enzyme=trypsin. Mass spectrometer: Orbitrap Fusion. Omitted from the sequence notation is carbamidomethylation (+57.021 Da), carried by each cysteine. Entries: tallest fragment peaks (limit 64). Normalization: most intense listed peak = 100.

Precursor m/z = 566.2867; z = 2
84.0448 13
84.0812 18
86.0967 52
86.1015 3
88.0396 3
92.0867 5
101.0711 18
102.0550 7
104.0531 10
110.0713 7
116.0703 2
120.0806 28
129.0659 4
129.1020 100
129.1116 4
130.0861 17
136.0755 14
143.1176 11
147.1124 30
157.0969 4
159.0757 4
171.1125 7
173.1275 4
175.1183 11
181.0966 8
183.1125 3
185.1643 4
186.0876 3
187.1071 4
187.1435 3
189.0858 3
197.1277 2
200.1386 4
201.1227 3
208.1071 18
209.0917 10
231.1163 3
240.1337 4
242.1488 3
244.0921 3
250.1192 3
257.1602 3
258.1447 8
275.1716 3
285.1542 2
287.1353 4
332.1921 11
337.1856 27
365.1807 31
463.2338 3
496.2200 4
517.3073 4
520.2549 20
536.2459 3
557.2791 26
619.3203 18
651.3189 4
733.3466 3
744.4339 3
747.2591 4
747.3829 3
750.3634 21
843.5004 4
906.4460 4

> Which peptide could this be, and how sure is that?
{"QPGVMVGMGQK": "secure"}

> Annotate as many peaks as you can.
147.1124 y1; 275.1716 y2; 332.1921 y3; 463.2338 y4; 520.2549 y5; 619.3203 y6; 750.3634 y7; 906.4460 y9; 129.1020 y1-H2O; 130.0861 y1-NH3; 257.1602 y2-H2O; 258.1447 y2-NH3; 208.1071 b2-H2O; 209.0917 b2-NH3; 365.1807 b4-NH3; 496.2200 b5-NH3; 651.3189 b7-H2O; 101.0711 a1; 557.2791 precursor-H2O 2+; 84.0448 imm(Q-NH3); 84.0812 imm(K-NH3); 104.0531 imm(M)

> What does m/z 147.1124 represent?
What appears at m/z 147.1124 is y1, namely the last residue (K), charge 1+.

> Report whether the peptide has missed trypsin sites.
None.